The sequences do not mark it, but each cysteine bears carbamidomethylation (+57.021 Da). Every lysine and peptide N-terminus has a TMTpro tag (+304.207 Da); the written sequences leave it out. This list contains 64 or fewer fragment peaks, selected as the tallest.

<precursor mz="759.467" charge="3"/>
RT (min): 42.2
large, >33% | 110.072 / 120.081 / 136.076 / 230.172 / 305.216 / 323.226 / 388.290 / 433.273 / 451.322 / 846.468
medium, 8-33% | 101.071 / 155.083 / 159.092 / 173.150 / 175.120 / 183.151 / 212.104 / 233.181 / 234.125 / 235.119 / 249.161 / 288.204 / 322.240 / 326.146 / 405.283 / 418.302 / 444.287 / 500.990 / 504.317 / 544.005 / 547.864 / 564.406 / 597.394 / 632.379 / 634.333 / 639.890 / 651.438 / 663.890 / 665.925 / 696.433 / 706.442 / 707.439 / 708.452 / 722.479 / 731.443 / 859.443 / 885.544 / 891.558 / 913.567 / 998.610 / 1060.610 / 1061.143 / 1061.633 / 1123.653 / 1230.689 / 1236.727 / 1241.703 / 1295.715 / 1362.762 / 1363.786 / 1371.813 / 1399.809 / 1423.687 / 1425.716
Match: QAQVDKLYASLK
Conf.: confident, 99%
Modified residues: only the fixed ones
Source protein: Spectrin beta chain (Sptbn2, Q68FG2)
Neutral mass: 2275.379 Da
Peak annotations: 101.071 = immonium Q | 136.076 = immonium Y | 305.216 = intact tag | 405.283 = a1 | 433.273 = b1 | 451.322 = y1 | 504.317 = b2 | 564.406 = y2 | 632.379 = b3 | 639.890 = b6++ | 651.438 = y3 | 696.433 = b7++ | 722.479 = y4 | 731.443 = b4 | 846.468 = b5 | 885.544 = y5 | 913.567 = y11-H2O++

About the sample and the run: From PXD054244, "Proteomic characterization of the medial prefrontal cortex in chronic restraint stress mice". The sample was sourced from Mus musculus. Conditions of this sample: material: medial prefrontal cortex. Protease used: trypsin. MS instrument: Orbitrap Fusion Lumos.